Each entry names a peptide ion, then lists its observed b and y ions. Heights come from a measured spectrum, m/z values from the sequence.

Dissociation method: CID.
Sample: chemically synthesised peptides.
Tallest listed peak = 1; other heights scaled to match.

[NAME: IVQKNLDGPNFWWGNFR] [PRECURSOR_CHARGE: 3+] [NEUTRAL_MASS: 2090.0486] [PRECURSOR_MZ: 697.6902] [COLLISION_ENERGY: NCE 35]
Ion m/z;Relative intensity;ion
213.160;0.030;b(2)
322.187;0.040;y(2)
340.169;0.050;y(5) 2+
341.218;0.080;b(3)
433.209;0.120;y(6) 2+
434.748;0.030;b(8) 2+
436.230;0.070;y(3)
469.313;0.030;b(4)
483.274;0.020;b(9) 2+
493.252;0.730;y(4)
506.743;0.080;y(7) 2+
540.296;0.120;b(10) 2+
563.765;0.030;y(8) 2+
583.356;0.050;b(5)
612.291;0.100;y(9) 2+
613.830;0.300;b(11) 2+
640.802;0.190;y(10) 2+
679.331;1.000;y(5)
706.870;0.160;b(12) 2+
754.857;0.030;y(12) 2+
799.909;0.370;b(13) 2+
811.467;0.250;b(7)
828.420;0.050;b(14) 2+
865.410;0.450;y(6)
868.489;0.120;b(8)
875.926;0.140;y(14) 2+
885.442;0.060;b(15) 2+
939.955;0.590;y(15) 2+
958.976;0.060;b(16) 2+
989.490;0.040;y(16) 2+
1012.479;0.100;y(7)
1079.584;0.040;b(10)
1126.522;0.010;y(8)
1226.653;0.090;b(11)
1280.596;0.020;y(10)
1395.623;0.010;y(11)
1412.732;0.020;b(12)
END

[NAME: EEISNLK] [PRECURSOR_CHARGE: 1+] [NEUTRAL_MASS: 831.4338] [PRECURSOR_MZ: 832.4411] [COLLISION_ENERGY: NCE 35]
Ion m/z;Relative intensity;ion
259.092;0.050;b(2)
260.197;0.070;y(2)
372.177;0.130;b(3)
374.240;0.210;y(3)
459.209;0.010;b(4)
461.272;0.560;y(4)
573.251;0.300;b(5)
574.356;1.000;y(5)
686.336;0.430;b(6)
703.398;0.300;y(6)
END

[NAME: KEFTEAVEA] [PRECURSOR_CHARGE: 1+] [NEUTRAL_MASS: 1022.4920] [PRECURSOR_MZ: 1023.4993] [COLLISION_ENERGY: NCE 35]
Ion m/z;Relative intensity;ion
405.213;0.030;b(3)
506.261;0.030;b(4)
635.304;0.140;b(5)
706.341;0.250;b(6)
766.362;0.010;y(7)
805.409;1.000;b(7)
934.452;0.780;b(8)
END

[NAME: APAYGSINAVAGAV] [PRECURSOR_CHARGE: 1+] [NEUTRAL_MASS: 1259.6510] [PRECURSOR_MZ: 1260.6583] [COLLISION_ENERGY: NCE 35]
Ion m/z;Relative intensity;ion
460.219;0.020;b(5)
547.251;0.010;b(6)
601.330;0.020;y(7)
660.335;0.080;b(7)
714.414;0.020;y(8)
774.378;0.170;b(8)
801.446;0.020;y(9)
845.415;0.200;b(9)
858.468;0.030;y(10)
944.484;0.690;b(10)
1015.521;0.490;b(11)
1021.531;0.110;y(11)
1072.542;0.240;b(12)
1092.568;0.060;y(12)
1143.579;1.000;b(13)
1189.621;0.050;y(13)
END

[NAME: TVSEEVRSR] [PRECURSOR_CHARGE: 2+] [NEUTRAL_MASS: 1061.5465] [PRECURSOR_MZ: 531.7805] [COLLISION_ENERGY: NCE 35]
Ion m/z;Relative intensity;ion
175.119;0.308;y(1)
201.123;0.308;b(2)
259.164;0.269;y(4) 2+
262.151;0.231;y(2)
288.155;0.077;b(3)
323.685;0.539;y(5) 2+
388.206;0.115;y(6) 2+
401.209;0.154;b(7) 2+
417.198;0.192;b(4)
418.252;0.115;y(3)
431.723;1.000;y(7) 2+
444.725;0.115;b(8) 2+
481.257;0.269;y(8) 2+
517.320;0.731;y(4)
646.363;0.231;y(5)
775.406;0.077;y(6)
801.410;0.231;b(7)
862.438;0.423;y(7)
888.442;0.269;b(8)
END

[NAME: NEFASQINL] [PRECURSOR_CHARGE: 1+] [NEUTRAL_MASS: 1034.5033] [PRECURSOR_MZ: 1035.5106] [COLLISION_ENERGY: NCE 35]
Ion m/z;Relative intensity;ion
359.229;0.010;y(3)
391.161;0.100;b(3)
462.198;0.050;b(4)
487.287;0.050;y(4)
549.230;0.020;b(5)
574.320;0.090;y(5)
645.357;0.070;y(6)
677.289;0.260;b(6)
790.373;1.000;b(7)
792.425;0.220;y(7)
904.416;0.420;b(8)
921.468;0.030;y(8)
END

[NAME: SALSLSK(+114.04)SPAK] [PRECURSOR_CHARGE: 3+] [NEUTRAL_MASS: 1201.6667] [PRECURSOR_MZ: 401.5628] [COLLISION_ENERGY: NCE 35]
Ion m/z;Relative intensity;ion
147.113;0.010;y(1)
159.076;0.100;b(2)
201.621;0.020;y(4) 2+
272.160;0.030;b(3)
315.203;0.040;y(3)
322.690;0.040;y(5) 2+
359.193;0.010;b(4)
366.206;0.090;y(6) 2+
422.748;0.080;y(7) 2+
466.264;0.210;y(8) 2+
472.277;0.010;b(5)
522.806;1.000;y(9) 2+
558.325;0.030;y(10) 2+
559.309;0.030;b(6)
644.373;0.020;y(5)
731.405;0.040;y(6)
844.489;0.010;y(7)
END

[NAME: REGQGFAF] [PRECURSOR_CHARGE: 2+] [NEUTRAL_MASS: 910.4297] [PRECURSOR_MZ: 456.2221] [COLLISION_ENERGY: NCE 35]
Ion m/z;Relative intensity;ion
166.086;0.580;y(1)
237.123;0.350;y(2)
286.151;0.030;b(2)
338.164;0.030;b(6) 2+
343.172;0.020;b(3)
373.683;0.240;b(7) 2+
384.192;0.030;y(3)
441.213;0.120;y(4)
471.231;0.090;b(4)
528.253;0.050;b(5)
626.293;0.020;y(6)
675.321;0.550;b(6)
746.358;1.000;b(7)
END